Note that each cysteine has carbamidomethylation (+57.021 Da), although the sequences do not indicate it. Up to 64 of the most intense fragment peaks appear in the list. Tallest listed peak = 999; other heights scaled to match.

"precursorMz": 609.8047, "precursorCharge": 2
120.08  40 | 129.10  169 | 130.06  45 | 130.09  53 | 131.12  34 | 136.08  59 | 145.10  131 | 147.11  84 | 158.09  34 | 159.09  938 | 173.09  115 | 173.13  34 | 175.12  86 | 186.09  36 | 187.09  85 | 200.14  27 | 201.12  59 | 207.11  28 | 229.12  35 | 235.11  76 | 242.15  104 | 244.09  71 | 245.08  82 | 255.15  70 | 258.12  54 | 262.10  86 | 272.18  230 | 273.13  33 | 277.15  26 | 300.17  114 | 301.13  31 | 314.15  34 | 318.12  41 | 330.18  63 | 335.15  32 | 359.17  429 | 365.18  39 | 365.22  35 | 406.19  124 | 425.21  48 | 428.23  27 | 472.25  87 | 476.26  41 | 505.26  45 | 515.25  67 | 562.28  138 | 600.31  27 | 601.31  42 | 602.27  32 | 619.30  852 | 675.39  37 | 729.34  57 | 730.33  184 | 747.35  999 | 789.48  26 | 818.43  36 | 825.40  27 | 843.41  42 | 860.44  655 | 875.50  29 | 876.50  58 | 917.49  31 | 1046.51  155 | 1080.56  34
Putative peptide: TAWLQGGVACR, 0.99
Formula: C52H83N17O15S; Monoisotopic mass: 1217.5975 Da; Mass error: -2.2 ppm; Backbone bonds with an ion: 9 of 10; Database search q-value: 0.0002; Protein: Rod outer segment membrane protein 1 (ROM1, Q03395); Residues: 321-331; Taxon: Homo sapiens
Annotation:
120.08  40 <none> | 129.10  169 <none> | 130.06  45 <none> | 130.09  53 <none> | 131.12  34 <none> | 136.08  59 <none> | 145.10  131 <a2> | 147.11  84 <none> | 158.09  34 <y1-17> | 159.09  938 <immonium W> | 173.09  115 <b2> | 173.13  34 <none> | 175.12  86 <y1> | 186.09  36 <int. QG> | 187.09  85 <none> | 200.14  27 <none> | 201.12  59 <none> | 207.11  28 <none> | 229.12  35 <none> | 235.11  76 <none> | 242.15  104 <int. LQ> | 244.09  71 <none> | 245.08  82 <none> | 255.15  70 <none> | 258.12  54 <int. AW> | 262.10  86 <none> | 272.18  230 <int. WL-28> | 273.13  33 <none> | 277.15  26 <none> | 300.17  114 <int. WL> | 301.13  31 <none> | 314.15  34 <none> | 318.12  41 <y2-17> | 330.18  63 <none> | 335.15  32 <y2> | 359.17  429 <b3> | 365.18  39 <none> | 365.22  35 <none> | 406.19  124 <y3> | 425.21  48 <none> | 428.23  27 <int. WLQ> | 472.25  87 <b4> | 476.26  41 <none> | 505.26  45 <y4> | 515.25  67 <y9-17^2+> | 562.28  138 <y5> | 600.31  27 <b5> | 601.31  42 <none> | 602.27  32 <y6-17> | 619.30  852 <y6> | 675.39  37 <none> | 729.34  57 <none> | 730.33  184 <y7-17> | 747.35  999 <y7> | 789.48  26 <none> | 818.43  36 <none> | 825.40  27 <none> | 843.41  42 <y8-17> | 860.44  655 <y8> | 875.50  29 <none> | 876.50  58 <none> | 917.49  31 <none> | 1046.51  155 <y9> | 1080.56  34 <none>

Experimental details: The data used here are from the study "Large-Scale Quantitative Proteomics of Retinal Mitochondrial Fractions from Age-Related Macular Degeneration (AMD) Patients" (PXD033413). The specimen is from Homo sapiens. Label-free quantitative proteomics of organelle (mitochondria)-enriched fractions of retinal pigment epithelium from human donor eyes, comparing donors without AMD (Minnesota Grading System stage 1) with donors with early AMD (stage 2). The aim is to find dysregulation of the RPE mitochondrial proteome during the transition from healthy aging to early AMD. The sample: material: retinal pigment epithelium, organelle-enriched fraction; clinical group: early AMD (Minnesota Grading System stage 2). enzyme=trypsin. Note that the instrument was Orbitrap Fusion Lumos.